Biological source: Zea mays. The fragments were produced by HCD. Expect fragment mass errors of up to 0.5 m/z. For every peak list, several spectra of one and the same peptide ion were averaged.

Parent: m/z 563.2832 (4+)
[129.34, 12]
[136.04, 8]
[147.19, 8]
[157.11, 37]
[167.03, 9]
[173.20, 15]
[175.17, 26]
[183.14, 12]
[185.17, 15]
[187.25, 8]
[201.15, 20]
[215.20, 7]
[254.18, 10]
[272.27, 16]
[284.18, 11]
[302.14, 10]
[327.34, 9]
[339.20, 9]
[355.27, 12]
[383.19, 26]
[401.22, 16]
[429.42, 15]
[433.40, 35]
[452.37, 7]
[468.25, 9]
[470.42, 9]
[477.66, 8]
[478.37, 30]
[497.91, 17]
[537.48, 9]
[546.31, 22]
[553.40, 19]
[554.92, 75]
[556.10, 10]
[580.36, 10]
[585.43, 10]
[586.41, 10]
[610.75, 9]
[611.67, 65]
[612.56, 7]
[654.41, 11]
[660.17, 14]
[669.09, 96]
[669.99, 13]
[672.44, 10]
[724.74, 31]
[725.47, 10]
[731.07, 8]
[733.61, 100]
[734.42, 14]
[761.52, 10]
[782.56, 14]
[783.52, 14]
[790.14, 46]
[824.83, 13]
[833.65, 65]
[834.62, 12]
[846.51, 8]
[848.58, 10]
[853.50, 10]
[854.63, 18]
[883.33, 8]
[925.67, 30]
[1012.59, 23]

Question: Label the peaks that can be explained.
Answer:
157.11: a2 or y1-H2O
175.17: y1
185.17: b2
355.27: y6++
433.40: y8++
468.25: b5-H2O
497.91: y9++
553.40: y5
554.92: y10++
585.43: b6
611.67: y11++
654.41: b7-H2O
669.09: y12++
672.44: b7
733.61: y13++
790.14: y14++
833.65: y15++
848.58: y8-NH3
883.33: y16++

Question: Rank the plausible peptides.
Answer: {"ALEGDVSLEDLNEGVRPGHSR": "99%"}

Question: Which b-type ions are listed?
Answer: b2, b6 and b7.

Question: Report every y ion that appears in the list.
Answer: y1, y5, y6, y8, y9, y10, y11, y12, y13, y14, y15 and y16.

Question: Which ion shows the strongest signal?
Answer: m/z: 733.61 | Ion: y13++ | Description: the last 13 residues (EDLNEGVRPGHSR), charge 2+